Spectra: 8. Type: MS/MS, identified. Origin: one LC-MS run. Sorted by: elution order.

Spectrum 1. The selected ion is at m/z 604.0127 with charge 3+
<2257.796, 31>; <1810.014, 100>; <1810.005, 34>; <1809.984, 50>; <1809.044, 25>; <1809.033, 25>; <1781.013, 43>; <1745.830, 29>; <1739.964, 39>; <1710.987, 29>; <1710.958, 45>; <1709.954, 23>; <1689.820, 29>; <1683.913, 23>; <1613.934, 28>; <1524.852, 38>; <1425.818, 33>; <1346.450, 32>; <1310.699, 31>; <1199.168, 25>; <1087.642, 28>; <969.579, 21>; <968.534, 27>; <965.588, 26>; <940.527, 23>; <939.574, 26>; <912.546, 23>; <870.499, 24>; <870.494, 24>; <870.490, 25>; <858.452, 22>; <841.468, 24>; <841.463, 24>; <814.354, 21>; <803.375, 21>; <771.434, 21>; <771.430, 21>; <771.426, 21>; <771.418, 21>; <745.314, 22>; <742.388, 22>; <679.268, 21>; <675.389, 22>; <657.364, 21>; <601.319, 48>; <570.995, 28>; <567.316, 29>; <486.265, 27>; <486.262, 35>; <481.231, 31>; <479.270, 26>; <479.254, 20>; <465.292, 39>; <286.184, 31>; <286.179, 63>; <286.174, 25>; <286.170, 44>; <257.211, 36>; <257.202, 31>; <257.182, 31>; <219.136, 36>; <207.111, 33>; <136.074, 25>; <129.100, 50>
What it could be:
* VPSGKIMQVVDEKLPGL (prob. 90%)
Precursor mass error: +5.1 ppm
Intensity explained: 20%
Bond coverage: 6 of 16
Marked peaks:
<2257.796, 31> (?); <1810.014, 100> (parent); <1810.005, 34> (?); <1809.984, 50> (?); <1809.044, 25> (?); <1809.033, 25> (?); <1781.013, 43> (?); <1745.830, 29> (?); <1739.964, 39> (?); <1710.987, 29> (?); <1710.958, 45> (y16); <1709.954, 23> (?); <1689.820, 29> (?); <1683.913, 23> (?); <1613.934, 28> (y15); <1524.852, 38> (b14); <1425.818, 33> (?); <1346.450, 32> (?); <1310.699, 31> (?); <1199.168, 25> (?); <1087.642, 28> (?); <969.579, 21> (y9); <968.534, 27> (?); <965.588, 26> (?); <940.527, 23> (b9); <939.574, 26> (?); <912.546, 23> (a9); <870.499, 24> (?); <870.494, 24> (y8); <870.490, 25> (?); <858.452, 22> (?); <841.468, 24> (?); <841.463, 24> (b8); <814.354, 21> (?); <803.375, 21> (?); <771.434, 21> (?); <771.430, 21> (?); <771.426, 21> (y7); <771.418, 21> (?); <745.314, 22> (?); <742.388, 22> (?); <679.268, 21> (?); <675.389, 22> (?); <657.364, 21> (?); <601.319, 48> (?); <570.995, 28> (y16+++); <567.316, 29> (?); <486.265, 27> (?); <486.262, 35> (?); <481.231, 31> (?); <479.270, 26> (?); <479.254, 20> (?); <465.292, 39> (?); <286.184, 31> (?); <286.179, 63> (?); <286.174, 25> (y3); <286.170, 44> (?); <257.211, 36> (?); <257.202, 31> (?); <257.182, 31> (?); <219.136, 36> (?); <207.111, 33> (?); <136.074, 25> (?); <129.100, 50> (?)

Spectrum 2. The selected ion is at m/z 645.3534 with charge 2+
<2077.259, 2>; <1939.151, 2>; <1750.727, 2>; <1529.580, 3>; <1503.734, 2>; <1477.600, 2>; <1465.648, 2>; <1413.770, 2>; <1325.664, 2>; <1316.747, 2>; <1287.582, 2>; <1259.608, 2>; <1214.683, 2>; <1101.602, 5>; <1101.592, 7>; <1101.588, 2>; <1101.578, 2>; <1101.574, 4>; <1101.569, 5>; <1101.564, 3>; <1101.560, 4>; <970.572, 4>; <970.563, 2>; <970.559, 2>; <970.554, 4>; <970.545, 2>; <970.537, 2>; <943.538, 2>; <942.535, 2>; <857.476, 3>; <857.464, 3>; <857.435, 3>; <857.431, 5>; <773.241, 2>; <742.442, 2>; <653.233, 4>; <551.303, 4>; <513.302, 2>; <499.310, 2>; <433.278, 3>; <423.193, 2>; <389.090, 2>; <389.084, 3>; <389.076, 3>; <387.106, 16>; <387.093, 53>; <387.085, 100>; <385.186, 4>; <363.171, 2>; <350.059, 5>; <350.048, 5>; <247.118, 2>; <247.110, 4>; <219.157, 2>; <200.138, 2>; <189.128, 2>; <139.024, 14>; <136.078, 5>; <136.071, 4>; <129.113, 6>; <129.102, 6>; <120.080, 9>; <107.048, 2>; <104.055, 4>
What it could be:
* KVVWGTADIMIG (prob. 90%)
Precursor mass error: +5.7 ppm
Intensity explained: 6%
Bond coverage: 5 of 11
Marked peaks:
<2077.259, 2> (?); <1939.151, 2> (?); <1750.727, 2> (?); <1529.580, 3> (?); <1503.734, 2> (?); <1477.600, 2> (?); <1465.648, 2> (?); <1413.770, 2> (?); <1325.664, 2> (?); <1316.747, 2> (?); <1287.582, 2> (?); <1259.608, 2> (?); <1214.683, 2> (b11); <1101.602, 5> (?); <1101.592, 7> (?); <1101.588, 2> (?); <1101.578, 2> (b10); <1101.574, 4> (?); <1101.569, 5> (?); <1101.564, 3> (?); <1101.560, 4> (?); <970.572, 4> (?); <970.563, 2> (?); <970.559, 2> (?); <970.554, 4> (?); <970.545, 2> (?); <970.537, 2> (b9); <943.538, 2> (?); <942.535, 2> (?); <857.476, 3> (?); <857.464, 3> (b8); <857.435, 3> (?); <857.431, 5> (?); <773.241, 2> (?); <742.442, 2> (b7); <653.233, 4> (?); <551.303, 4> (b10++); <513.302, 2> (?); <499.310, 2> (?); <433.278, 3> (?); <423.193, 2> (?); <389.090, 2> (?); <389.084, 3> (?); <389.076, 3> (?); <387.106, 16> (?); <387.093, 53> (?); <387.085, 100> (?); <385.186, 4> (?); <363.171, 2> (?); <350.059, 5> (?); <350.048, 5> (?); <247.118, 2> (?); <247.110, 4> (?); <219.157, 2> (?); <200.138, 2> (?); <189.128, 2> (y2); <139.024, 14> (?); <136.078, 5> (?); <136.071, 4> (?); <129.113, 6> (?); <129.102, 6> (?); <120.080, 9> (?); <107.048, 2> (?); <104.055, 4> (immonium M)

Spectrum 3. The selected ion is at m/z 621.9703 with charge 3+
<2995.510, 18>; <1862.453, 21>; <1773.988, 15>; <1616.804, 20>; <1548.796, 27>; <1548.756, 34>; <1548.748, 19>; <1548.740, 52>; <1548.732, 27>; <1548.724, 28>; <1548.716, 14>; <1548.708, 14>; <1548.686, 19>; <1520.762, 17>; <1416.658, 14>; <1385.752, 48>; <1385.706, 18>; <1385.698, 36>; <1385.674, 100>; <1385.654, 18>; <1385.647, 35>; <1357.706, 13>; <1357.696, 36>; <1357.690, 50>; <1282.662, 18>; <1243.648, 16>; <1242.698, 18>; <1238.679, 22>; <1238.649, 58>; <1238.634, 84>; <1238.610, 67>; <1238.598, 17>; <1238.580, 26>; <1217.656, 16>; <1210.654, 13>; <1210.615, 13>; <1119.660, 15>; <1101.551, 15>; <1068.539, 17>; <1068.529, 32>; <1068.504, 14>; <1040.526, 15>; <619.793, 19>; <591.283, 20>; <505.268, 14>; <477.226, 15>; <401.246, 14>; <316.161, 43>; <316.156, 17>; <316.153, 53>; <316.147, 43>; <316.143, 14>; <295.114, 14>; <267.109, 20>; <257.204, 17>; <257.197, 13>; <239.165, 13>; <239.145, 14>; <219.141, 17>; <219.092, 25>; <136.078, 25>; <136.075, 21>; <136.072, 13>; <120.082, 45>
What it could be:
* HEATLRCWALGFYPAE (prob. 90%)
Precursor mass error: +6.3 ppm
Intensity explained: 27%
Bond coverage: 5 of 15
Marked peaks:
<2995.510, 18> (?); <1862.453, 21> (?); <1773.988, 15> (?); <1616.804, 20> (?); <1548.796, 27> (?); <1548.756, 34> (?); <1548.748, 19> (?); <1548.740, 52> (b13); <1548.732, 27> (?); <1548.724, 28> (?); <1548.716, 14> (?); <1548.708, 14> (?); <1548.686, 19> (?); <1520.762, 17> (a13); <1416.658, 14> (?); <1385.752, 48> (?); <1385.706, 18> (?); <1385.698, 36> (?); <1385.674, 100> (b12); <1385.654, 18> (?); <1385.647, 35> (?); <1357.706, 13> (?); <1357.696, 36> (?); <1357.690, 50> (a12); <1282.662, 18> (?); <1243.648, 16> (?); <1242.698, 18> (?); <1238.679, 22> (?); <1238.649, 58> (?); <1238.634, 84> (?); <1238.610, 67> (b11); <1238.598, 17> (?); <1238.580, 26> (?); <1217.656, 16> (?); <1210.654, 13> (?); <1210.615, 13> (a11); <1119.660, 15> (?); <1101.551, 15> (?); <1068.539, 17> (?); <1068.529, 32> (?); <1068.504, 14> (b9); <1040.526, 15> (?); <619.793, 19> (?); <591.283, 20> (?); <505.268, 14> (?); <477.226, 15> (?); <401.246, 14> (?); <316.161, 43> (?); <316.156, 17> (?); <316.153, 53> (y3); <316.147, 43> (?); <316.143, 14> (?); <295.114, 14> (?); <267.109, 20> (b2); <257.204, 17> (?); <257.197, 13> (?); <239.165, 13> (?); <239.145, 14> (?); <219.141, 17> (?); <219.092, 25> (?); <136.078, 25> (?); <136.075, 21> (immonium Y); <136.072, 13> (?); <120.082, 45> (immonium F)

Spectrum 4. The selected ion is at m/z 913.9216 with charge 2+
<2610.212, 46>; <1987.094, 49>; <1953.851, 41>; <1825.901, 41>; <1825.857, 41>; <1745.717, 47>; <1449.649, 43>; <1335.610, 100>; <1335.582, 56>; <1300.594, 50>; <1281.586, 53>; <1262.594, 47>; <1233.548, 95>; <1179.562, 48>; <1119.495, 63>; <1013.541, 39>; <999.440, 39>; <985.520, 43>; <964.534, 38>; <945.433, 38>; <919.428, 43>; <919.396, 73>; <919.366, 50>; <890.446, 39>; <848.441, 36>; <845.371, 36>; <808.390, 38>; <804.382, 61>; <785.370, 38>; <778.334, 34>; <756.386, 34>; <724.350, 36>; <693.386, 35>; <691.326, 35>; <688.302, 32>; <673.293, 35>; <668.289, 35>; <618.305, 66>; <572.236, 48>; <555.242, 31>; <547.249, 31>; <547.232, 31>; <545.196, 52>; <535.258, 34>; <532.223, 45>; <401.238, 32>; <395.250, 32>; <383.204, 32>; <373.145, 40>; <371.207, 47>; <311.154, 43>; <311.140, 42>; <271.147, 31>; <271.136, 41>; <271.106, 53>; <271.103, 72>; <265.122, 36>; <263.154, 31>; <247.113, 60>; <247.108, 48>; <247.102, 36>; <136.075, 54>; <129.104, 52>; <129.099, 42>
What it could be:
* YTLNTDSLDWALYDH (prob. 99%)
Precursor mass error: +7.0 ppm
Intensity explained: 29%
Bond coverage: 9 of 14
Marked peaks:
<2610.212, 46> (?); <1987.094, 49> (?); <1953.851, 41> (?); <1825.901, 41> (?); <1825.857, 41> (?); <1745.717, 47> (?); <1449.649, 43> (y12); <1335.610, 100> (?); <1335.582, 56> (y11); <1300.594, 50> (?); <1281.586, 53> (?); <1262.594, 47> (b11-H2O); <1233.548, 95> (?); <1179.562, 48> (?); <1119.495, 63> (y9); <1013.541, 39> (?); <999.440, 39> (?); <985.520, 43> (?); <964.534, 38> (?); <945.433, 38> (?); <919.428, 43> (?); <919.396, 73> (y7); <919.366, 50> (?); <890.446, 39> (b8-H2O); <848.441, 36> (?); <845.371, 36> (?); <808.390, 38> (?); <804.382, 61> (y6); <785.370, 38> (?); <778.334, 34> (b7-NH3); <756.386, 34> (?); <724.350, 36> (?); <693.386, 35> (?); <691.326, 35> (?); <688.302, 32> (?); <673.293, 35> (?); <668.289, 35> (y11++); <618.305, 66> (y5); <572.236, 48> (?); <555.242, 31> (?); <547.249, 31> (y4); <547.232, 31> (?); <545.196, 52> (?); <535.258, 34> (?); <532.223, 45> (?); <401.238, 32> (?); <395.250, 32> (?); <383.204, 32> (?); <373.145, 40> (internal DWA); <371.207, 47> (internal WAL); <311.154, 43> (?); <311.140, 42> (?); <271.147, 31> (?); <271.136, 41> (?); <271.106, 53> (?); <271.103, 72> (y2); <265.122, 36> (b2); <263.154, 31> (?); <247.113, 60> (?); <247.108, 48> (b2-H2O); <247.102, 36> (?); <136.075, 54> (immonium Y); <129.104, 52> (?); <129.099, 42> (?)

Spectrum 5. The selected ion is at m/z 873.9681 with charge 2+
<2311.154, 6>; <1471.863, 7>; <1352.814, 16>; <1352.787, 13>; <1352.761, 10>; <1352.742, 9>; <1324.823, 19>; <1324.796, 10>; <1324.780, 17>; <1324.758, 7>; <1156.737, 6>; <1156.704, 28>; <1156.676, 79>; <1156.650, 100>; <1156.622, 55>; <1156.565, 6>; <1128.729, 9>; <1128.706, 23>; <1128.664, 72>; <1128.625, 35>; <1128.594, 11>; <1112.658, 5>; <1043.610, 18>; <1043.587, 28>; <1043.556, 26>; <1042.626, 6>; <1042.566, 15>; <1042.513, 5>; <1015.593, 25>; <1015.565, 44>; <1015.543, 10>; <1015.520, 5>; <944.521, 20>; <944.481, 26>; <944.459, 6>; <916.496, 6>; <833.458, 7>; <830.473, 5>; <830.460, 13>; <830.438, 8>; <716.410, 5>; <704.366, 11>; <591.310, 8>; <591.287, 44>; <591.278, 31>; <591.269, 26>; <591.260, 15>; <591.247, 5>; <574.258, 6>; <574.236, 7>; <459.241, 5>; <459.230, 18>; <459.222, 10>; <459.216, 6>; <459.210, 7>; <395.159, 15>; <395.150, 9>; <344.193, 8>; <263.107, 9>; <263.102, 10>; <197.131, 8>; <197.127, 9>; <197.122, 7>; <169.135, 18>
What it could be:
* YPRISVNNVLPVFDN (prob. 90%)
Precursor mass error: +6.6 ppm
Intensity explained: 36%
Bond coverage: 6 of 14
Marked peaks:
<2311.154, 6> (?); <1471.863, 7> (?); <1352.814, 16> (?); <1352.787, 13> (?); <1352.761, 10> (b12); <1352.742, 9> (?); <1324.823, 19> (?); <1324.796, 10> (?); <1324.780, 17> (a12); <1324.758, 7> (?); <1156.737, 6> (?); <1156.704, 28> (?); <1156.676, 79> (?); <1156.650, 100> (b10); <1156.622, 55> (?); <1156.565, 6> (?); <1128.729, 9> (?); <1128.706, 23> (?); <1128.664, 72> (a10); <1128.625, 35> (?); <1128.594, 11> (?); <1112.658, 5> (?); <1043.610, 18> (?); <1043.587, 28> (?); <1043.556, 26> (b9); <1042.626, 6> (?); <1042.566, 15> (?); <1042.513, 5> (?); <1015.593, 25> (?); <1015.565, 44> (a9); <1015.543, 10> (?); <1015.520, 5> (?); <944.521, 20> (?); <944.481, 26> (b8); <944.459, 6> (?); <916.496, 6> (a8); <833.458, 7> (?); <830.473, 5> (?); <830.460, 13> (b7); <830.438, 8> (?); <716.410, 5> (b6); <704.366, 11> (y6); <591.310, 8> (?); <591.287, 44> (?); <591.278, 31> (y5); <591.269, 26> (?); <591.260, 15> (?); <591.247, 5> (?); <574.258, 6> (y5-NH3); <574.236, 7> (?); <459.241, 5> (?); <459.230, 18> (?); <459.222, 10> (internal PVFD); <459.216, 6> (?); <459.210, 7> (?); <395.159, 15> (y3); <395.150, 9> (?); <344.193, 8> (internal PVF); <263.107, 9> (?); <263.102, 10> (?); <197.131, 8> (?); <197.127, 9> (?); <197.122, 7> (?); <169.135, 18> (?)

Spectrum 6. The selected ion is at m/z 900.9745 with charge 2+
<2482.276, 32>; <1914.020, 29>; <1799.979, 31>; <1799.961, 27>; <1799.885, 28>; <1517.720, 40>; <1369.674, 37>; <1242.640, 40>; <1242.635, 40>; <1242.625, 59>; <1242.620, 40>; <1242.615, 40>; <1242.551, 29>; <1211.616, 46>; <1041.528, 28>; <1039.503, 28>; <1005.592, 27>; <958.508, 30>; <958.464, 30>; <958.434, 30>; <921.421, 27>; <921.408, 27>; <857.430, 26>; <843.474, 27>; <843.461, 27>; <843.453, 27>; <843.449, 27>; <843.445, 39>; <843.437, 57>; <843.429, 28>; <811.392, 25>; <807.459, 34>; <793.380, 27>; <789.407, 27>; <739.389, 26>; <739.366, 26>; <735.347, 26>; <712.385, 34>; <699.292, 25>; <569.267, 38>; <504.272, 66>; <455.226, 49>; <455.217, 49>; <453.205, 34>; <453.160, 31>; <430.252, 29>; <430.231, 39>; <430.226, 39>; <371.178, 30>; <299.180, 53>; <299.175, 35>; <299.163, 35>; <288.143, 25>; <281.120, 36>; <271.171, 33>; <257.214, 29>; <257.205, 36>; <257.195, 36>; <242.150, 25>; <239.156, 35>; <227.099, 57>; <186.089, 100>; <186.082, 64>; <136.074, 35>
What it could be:
* ANIFIGNLDPEIDEKL (prob. 90%)
Precursor mass error: +2.2 ppm
Intensity explained: 19%
Bond coverage: 6 of 15
Marked peaks:
<2482.276, 32> (?); <1914.020, 29> (?); <1799.979, 31> (?); <1799.961, 27> (?); <1799.885, 28> (?); <1517.720, 40> (?); <1369.674, 37> (?); <1242.640, 40> (?); <1242.635, 40> (?); <1242.625, 59> (?); <1242.620, 40> (y11); <1242.615, 40> (?); <1242.551, 29> (?); <1211.616, 46> (?); <1041.528, 28> (?); <1039.503, 28> (?); <1005.592, 27> (?); <958.508, 30> (b9); <958.464, 30> (y8); <958.434, 30> (?); <921.421, 27> (?); <921.408, 27> (?); <857.430, 26> (?); <843.474, 27> (b8); <843.461, 27> (?); <843.453, 27> (?); <843.449, 27> (?); <843.445, 39> (y7); <843.437, 57> (?); <843.429, 28> (?); <811.392, 25> (?); <807.459, 34> (?); <793.380, 27> (?); <789.407, 27> (?); <739.389, 26> (?); <739.366, 26> (?); <735.347, 26> (?); <712.385, 34> (b7-H2O); <699.292, 25> (?); <569.267, 38> (?); <504.272, 66> (y4); <455.226, 49> (?); <455.217, 49> (?); <453.205, 34> (?); <453.160, 31> (?); <430.252, 29> (?); <430.231, 39> (?); <430.226, 39> (?); <371.178, 30> (?); <299.180, 53> (?); <299.175, 35> (b3); <299.163, 35> (?); <288.143, 25> (?); <281.120, 36> (?); <271.171, 33> (a3); <257.214, 29> (?); <257.205, 36> (?); <257.195, 36> (?); <242.150, 25> (?); <239.156, 35> (?); <227.099, 57> (?); <186.089, 100> (b2); <186.082, 64> (?); <136.074, 35> (?)

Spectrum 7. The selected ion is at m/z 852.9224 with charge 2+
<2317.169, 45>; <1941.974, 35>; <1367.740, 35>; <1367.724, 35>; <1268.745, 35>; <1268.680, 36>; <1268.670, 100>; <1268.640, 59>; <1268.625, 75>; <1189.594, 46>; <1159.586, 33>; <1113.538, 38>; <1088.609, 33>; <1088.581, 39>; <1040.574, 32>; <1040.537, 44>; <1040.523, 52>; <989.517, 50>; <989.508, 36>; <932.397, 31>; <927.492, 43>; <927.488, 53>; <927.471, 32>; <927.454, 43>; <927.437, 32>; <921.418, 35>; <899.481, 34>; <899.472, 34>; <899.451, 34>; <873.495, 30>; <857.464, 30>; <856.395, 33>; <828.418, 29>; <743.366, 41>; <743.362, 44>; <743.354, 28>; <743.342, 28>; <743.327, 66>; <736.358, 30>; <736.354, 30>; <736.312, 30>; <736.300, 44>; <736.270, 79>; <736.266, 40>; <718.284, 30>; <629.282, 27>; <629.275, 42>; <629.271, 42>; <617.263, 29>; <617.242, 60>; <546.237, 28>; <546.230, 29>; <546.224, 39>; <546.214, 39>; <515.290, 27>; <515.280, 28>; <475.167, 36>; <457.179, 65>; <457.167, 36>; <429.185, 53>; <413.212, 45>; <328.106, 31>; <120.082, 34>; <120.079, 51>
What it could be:
* (pyro)-QESFAAVQDWATQIK (prob. 90%)
Precursor mass error: +8.6 ppm
Intensity explained: 12%
Bond coverage: 5 of 14
Marked peaks:
<2317.169, 45> (?); <1941.974, 35> (?); <1367.740, 35> (?); <1367.724, 35> (?); <1268.745, 35> (?); <1268.680, 36> (?); <1268.670, 100> (?); <1268.640, 59> (?); <1268.625, 75> (?); <1189.594, 46> (?); <1159.586, 33> (y10); <1113.538, 38> (?); <1088.609, 33> (?); <1088.581, 39> (y9); <1040.574, 32> (?); <1040.537, 44> (?); <1040.523, 52> (?); <989.517, 50> (?); <989.508, 36> (y8); <932.397, 31> (?); <927.492, 43> (?); <927.488, 53> (?); <927.471, 32> (?); <927.454, 43> (?); <927.437, 32> (?); <921.418, 35> (?); <899.481, 34> (?); <899.472, 34> (?); <899.451, 34> (?); <873.495, 30> (?); <857.464, 30> (?); <856.395, 33> (?); <828.418, 29> (?); <743.366, 41> (?); <743.362, 44> (?); <743.354, 28> (?); <743.342, 28> (?); <743.327, 66> (?); <736.358, 30> (?); <736.354, 30> (?); <736.312, 30> (?); <736.300, 44> (?); <736.270, 79> (?); <736.266, 40> (?); <718.284, 30> (?); <629.282, 27> (?); <629.275, 42> (?); <629.271, 42> (?); <617.263, 29> (b6); <617.242, 60> (?); <546.237, 28> (?); <546.230, 29> (?); <546.224, 39> (b5); <546.214, 39> (?); <515.290, 27> (?); <515.280, 28> (?); <475.167, 36> (b4); <457.179, 65> (?); <457.167, 36> (b4-H2O); <429.185, 53> (?); <413.212, 45> (?); <328.106, 31> (b3); <120.082, 34> (immonium F); <120.079, 51> (?)

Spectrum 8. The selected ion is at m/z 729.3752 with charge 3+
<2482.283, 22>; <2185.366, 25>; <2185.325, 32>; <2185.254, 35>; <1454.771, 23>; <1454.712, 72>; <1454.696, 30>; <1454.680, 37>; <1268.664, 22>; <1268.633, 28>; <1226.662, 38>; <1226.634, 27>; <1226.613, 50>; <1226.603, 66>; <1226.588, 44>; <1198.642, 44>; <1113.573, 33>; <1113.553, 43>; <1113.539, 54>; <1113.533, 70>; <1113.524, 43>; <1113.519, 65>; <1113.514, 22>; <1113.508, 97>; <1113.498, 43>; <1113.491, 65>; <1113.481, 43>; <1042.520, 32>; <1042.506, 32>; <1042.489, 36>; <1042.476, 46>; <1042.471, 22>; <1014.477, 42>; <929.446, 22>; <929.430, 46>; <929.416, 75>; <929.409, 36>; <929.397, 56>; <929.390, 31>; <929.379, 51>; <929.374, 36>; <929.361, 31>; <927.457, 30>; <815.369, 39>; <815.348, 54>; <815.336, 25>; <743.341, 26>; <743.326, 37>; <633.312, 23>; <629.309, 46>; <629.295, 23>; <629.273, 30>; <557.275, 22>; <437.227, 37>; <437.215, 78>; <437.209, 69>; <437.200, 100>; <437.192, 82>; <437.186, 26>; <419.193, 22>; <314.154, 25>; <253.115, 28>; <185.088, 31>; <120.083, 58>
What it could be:
* ADIREDDNIAIIDVPVPSFS (prob. 90%)
Precursor mass error: +6.2 ppm
Intensity explained: 24%
Bond coverage: 9 of 19
Marked peaks:
<2482.283, 22> (?); <2185.366, 25> (?); <2185.325, 32> (?); <2185.254, 35> (?); <1454.771, 23> (?); <1454.712, 72> (b13); <1454.696, 30> (?); <1454.680, 37> (?); <1268.664, 22> (?); <1268.633, 28> (?); <1226.662, 38> (?); <1226.634, 27> (?); <1226.613, 50> (?); <1226.603, 66> (b11); <1226.588, 44> (?); <1198.642, 44> (?); <1113.573, 33> (?); <1113.553, 43> (?); <1113.539, 54> (?); <1113.533, 70> (?); <1113.524, 43> (?); <1113.519, 65> (b10); <1113.514, 22> (?); <1113.508, 97> (?); <1113.498, 43> (?); <1113.491, 65> (?); <1113.481, 43> (?); <1042.520, 32> (?); <1042.506, 32> (?); <1042.489, 36> (?); <1042.476, 46> (b9); <1042.471, 22> (?); <1014.477, 42> (a9); <929.446, 22> (?); <929.430, 46> (?); <929.416, 75> (?); <929.409, 36> (?); <929.397, 56> (b8); <929.390, 31> (?); <929.379, 51> (?); <929.374, 36> (?); <929.361, 31> (?); <927.457, 30> (?); <815.369, 39> (?); <815.348, 54> (b7); <815.336, 25> (?); <743.341, 26> (?); <743.326, 37> (?); <633.312, 23> (y6); <629.309, 46> (?); <629.295, 23> (?); <629.273, 30> (?); <557.275, 22> (b10++); <437.227, 37> (?); <437.215, 78> (?); <437.209, 69> (?); <437.200, 100> (y4); <437.192, 82> (?); <437.186, 26> (?); <419.193, 22> (y4-H2O); <314.154, 25> (?); <253.115, 28> (y2); <185.088, 31> (?); <120.083, 58> (immonium F)

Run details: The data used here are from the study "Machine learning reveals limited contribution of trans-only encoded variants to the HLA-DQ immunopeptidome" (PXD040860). The sample derives from Homo sapiens. Proteolytic digestion was not part of the sample preparation. The instrument in this experiment was TripleTOF 5600.